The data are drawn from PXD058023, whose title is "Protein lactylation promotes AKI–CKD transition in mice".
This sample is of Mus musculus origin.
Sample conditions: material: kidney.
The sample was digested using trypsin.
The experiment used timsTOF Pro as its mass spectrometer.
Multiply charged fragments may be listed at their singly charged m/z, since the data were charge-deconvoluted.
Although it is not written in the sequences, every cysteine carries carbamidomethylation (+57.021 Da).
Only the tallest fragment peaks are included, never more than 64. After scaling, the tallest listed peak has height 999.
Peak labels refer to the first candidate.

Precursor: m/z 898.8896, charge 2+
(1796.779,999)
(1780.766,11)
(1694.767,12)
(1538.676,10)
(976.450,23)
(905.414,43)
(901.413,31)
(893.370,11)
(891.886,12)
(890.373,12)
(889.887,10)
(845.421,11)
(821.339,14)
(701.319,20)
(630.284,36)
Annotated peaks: 630.284: y6; 701.319: y7; 905.414: y9; 976.450: y10; 1538.676: y14; 889.887: precursor-H2O 2+; 890.373: precursor-NH3 2+; 1796.779: precursor
ID: NGSGMCK[+86.0368]AGFAGDDAPR
Confidence: 40%
Not ruled out: something unlisted (confidence 60%)